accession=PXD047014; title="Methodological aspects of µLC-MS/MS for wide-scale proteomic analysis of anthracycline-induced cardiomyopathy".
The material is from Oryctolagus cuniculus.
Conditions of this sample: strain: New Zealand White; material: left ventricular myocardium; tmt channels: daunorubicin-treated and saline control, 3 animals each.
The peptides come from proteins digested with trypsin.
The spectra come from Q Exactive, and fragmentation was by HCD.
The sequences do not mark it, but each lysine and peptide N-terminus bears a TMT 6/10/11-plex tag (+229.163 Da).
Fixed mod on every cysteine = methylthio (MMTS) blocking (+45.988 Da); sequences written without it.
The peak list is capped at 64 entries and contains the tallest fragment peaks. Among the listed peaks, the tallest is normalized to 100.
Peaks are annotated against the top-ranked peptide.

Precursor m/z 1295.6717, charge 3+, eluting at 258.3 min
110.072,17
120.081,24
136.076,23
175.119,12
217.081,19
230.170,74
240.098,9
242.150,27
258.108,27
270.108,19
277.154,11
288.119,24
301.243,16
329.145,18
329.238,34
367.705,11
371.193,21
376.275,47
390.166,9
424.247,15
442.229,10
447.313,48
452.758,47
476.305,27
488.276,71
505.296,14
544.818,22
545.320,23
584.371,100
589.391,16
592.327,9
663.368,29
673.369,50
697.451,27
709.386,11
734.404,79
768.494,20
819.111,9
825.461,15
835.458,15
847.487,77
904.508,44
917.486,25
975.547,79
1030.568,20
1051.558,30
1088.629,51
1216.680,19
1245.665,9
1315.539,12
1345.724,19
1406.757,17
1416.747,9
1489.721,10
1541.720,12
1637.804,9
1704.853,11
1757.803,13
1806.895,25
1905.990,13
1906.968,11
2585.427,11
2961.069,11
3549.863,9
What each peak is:
- y1+, 376.275
- y2+, 447.313
- y3+, 584.371
- y4+, 697.451
- y5+, 768.494
- y6+, 917.486
- y7+, 1030.568
- y9+, 1245.665
- y11+, 1489.721
- y14+, 1806.895
- y15+, 1905.990
- b2+, 505.296
- b3+, 592.327
- b4+, 663.368
- b5+, 734.404
- b6+, 847.487
- b7+, 904.508
- b8+, 975.547
- b9+, 1088.629
- b10+, 1216.680
- b11+, 1345.724
- b12+, 1416.747
- b2-NH3+, 488.276
- int(SE), 217.081
- int(QE-H2O), 240.098
- int(LQ), 242.150
- int(QE), 258.108
- int(EAS-H2O), 270.108
- int(YL), 277.154
- int(EAS), 288.119
- int(QEA), 329.145
- int(LQE), 371.193
- int(ALQE), 442.229
- H immonium, 110.072
- F immonium, 120.081
- Y immonium, 136.076
- intact tag, 230.170
Best candidate: FQSAAIGALQEASEAYLVGLFEDTNLCAIHAK
Certainty: near certain, 99%
Could also be: -
Theoretical neutral mass: 3883.9894 Da; Precursor mass error: +1.0 ppm; Explained intensity: 71%; Backbone bonds with an ion: 22 of 31; Neutral mass: 3883.993 Da; Order not fixed by the main ion series: F1-Q2, S13-L17, G19-F21, E22-D23, T24-N25